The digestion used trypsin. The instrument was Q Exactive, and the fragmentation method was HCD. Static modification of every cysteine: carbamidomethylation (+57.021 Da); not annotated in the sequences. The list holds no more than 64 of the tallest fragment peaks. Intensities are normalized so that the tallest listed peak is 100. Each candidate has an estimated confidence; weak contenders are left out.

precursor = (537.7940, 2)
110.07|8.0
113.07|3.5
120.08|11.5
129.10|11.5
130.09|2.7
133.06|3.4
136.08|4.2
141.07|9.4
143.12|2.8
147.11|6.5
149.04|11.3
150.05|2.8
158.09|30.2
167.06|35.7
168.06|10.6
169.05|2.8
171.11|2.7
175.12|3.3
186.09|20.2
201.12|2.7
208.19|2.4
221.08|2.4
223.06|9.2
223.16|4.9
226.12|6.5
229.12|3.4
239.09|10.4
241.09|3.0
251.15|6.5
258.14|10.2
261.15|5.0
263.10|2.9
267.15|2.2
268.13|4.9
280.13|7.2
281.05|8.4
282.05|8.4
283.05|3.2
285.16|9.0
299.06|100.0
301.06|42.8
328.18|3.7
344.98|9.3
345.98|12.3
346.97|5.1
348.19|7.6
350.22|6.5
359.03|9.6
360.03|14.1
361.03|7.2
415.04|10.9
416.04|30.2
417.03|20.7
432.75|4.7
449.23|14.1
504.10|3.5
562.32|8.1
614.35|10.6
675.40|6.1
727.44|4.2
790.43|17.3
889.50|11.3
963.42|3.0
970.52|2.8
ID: NAVDLITSNK
Conf.: high, 99%
Modified residues: none; Precursor error: +1.6 ppm; Intensity explained: 24%; Bond coverage: 8 of 9; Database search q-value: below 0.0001
What each peak is:
y1: 147.11
y2: 261.15
y3: 348.19
y4: 449.23
y5: 562.32
y6: 675.40
y7: 790.43
y8: 889.50
b2: 186.09
b3: 285.16
y1-H2O: 129.10
y1-NH3: 130.09
b3-H2O: 267.15
b3-NH3: 268.13
a2: 158.09
int. VDL: 328.18